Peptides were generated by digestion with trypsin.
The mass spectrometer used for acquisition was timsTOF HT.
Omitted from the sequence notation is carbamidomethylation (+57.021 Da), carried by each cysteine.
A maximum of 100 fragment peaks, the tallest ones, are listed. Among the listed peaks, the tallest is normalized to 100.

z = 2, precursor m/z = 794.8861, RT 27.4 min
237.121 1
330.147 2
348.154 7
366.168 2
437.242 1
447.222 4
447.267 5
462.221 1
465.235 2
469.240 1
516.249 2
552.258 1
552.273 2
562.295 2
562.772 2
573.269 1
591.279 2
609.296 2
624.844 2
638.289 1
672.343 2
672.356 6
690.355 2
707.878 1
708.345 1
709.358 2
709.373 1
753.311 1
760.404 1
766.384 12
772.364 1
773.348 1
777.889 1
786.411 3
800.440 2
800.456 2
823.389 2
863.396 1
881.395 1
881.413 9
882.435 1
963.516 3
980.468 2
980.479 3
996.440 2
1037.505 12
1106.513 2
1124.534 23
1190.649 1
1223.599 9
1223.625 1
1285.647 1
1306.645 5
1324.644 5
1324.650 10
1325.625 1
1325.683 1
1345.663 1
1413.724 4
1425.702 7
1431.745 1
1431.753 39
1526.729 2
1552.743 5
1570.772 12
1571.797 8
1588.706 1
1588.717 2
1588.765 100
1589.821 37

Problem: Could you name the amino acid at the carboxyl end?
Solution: Lysine, K.

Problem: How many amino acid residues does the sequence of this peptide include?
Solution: Length: 15 residues.

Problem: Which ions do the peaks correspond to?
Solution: [(237.121, "a2"), (348.154, "b3-H2O"), (366.168, "b3"), (437.242, "a4"), (447.222, "b4-H2O"), (447.267, "y4"), (465.235, "b4"), (552.273, "b5"), (562.295, "y5"), (562.772, "y11 2+"), (591.279, "b6-H2O"), (609.296, "b6"), (690.355, "b7-H2O"), (708.345, "b7"), (709.358, "y6"), (766.384, "y7"), (823.389, "b8"), (863.396, "y8-H2O"), (881.413, "y8"), (980.479, "y9"), (1037.505, "y10"), (1106.513, "y11-H2O"), (1124.534, "y11"), (1223.599, "y12"), (1306.645, "y13-H2O"), (1324.650, "y13"), (1425.702, "y14"), (1588.765, "p")]

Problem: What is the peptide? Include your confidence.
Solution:
#1 YTTVSGVDGFDGSRK (0.99)

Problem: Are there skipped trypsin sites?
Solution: 1 missed: after R14.

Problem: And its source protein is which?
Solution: Ferredoxin--NADP reductase (D1632_15235, A0A3M7LAA7), residues 326 to 340 (not unique: other genes encoding it, 2).

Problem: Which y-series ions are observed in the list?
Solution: y4, y5, y6, y7, y8, y9, y10, y11, y12, y13 and y14.